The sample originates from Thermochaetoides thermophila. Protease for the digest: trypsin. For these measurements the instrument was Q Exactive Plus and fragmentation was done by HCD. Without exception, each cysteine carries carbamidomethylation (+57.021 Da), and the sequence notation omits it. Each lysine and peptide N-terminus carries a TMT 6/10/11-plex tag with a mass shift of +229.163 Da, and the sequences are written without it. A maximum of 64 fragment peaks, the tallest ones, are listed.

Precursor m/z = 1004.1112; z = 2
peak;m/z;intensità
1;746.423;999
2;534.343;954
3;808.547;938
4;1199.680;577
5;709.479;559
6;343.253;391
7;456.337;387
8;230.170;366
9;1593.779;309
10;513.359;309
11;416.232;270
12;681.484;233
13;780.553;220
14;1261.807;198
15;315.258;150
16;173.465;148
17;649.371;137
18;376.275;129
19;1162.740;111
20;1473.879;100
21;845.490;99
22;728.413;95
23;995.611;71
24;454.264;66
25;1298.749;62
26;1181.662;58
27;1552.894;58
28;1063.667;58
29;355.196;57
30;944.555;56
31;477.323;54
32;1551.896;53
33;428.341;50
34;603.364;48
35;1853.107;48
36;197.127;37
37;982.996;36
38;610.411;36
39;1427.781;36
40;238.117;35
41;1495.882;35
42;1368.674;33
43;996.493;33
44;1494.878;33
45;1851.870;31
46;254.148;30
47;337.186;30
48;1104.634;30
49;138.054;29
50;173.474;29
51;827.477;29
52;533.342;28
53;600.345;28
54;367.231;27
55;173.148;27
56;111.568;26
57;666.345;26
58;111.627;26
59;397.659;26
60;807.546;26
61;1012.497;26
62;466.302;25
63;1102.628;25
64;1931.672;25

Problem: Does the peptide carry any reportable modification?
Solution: Yes, the following: deamidation on N13.

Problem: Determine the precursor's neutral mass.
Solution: The calculation (m/z − 1.00728) × 2 returns 2006.208 Da.

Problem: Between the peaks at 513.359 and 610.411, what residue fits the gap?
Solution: Subtraction gives 97.052, which matches the residue mass of proline (P) (97.053).

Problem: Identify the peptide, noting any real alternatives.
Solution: LLGPVVPGTVVPN[Deamidated]GTK
Estimated confidence: secure, 99%
Close rivals: nothing close

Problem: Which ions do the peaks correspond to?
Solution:
- y5, 746.423
- y3, 534.343
- b6, 808.547
- y10, 1199.680
- b5, 709.479
- b1, 343.253
- b2, 456.337
- intact tag, 230.170
- b3, 513.359
- a5, 681.484
- a6, 780.553
- b11, 1261.807
- a1, 315.258
- y4, 649.371
- y1, 376.275
- b10, 1162.740
- b13, 1473.879
- y6, 845.490
- y5-H2O, 728.413
- internal PGTVV, 454.264
- y11, 1298.749
- y10-H2O, 1181.662
- y14 isotope, 1552.894
- b9, 1063.667
- internal VPGT, 355.196
- y7, 944.555
- y2, 477.323
- y14, 1551.896
- a2, 428.341
- internal PV, 197.127
- b4, 610.411
- y13 isotope, 1495.882
- y13, 1494.878
- internal GPV, 254.148
- y6-H2O, 827.477
- y10 2+, 600.345
- internal LGPV, 367.231
- y9, 1102.628

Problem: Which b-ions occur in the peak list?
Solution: b1, b2, b3, b4, b5, b6, b9, b10, b11 and b13.

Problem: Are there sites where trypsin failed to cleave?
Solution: Count: 0.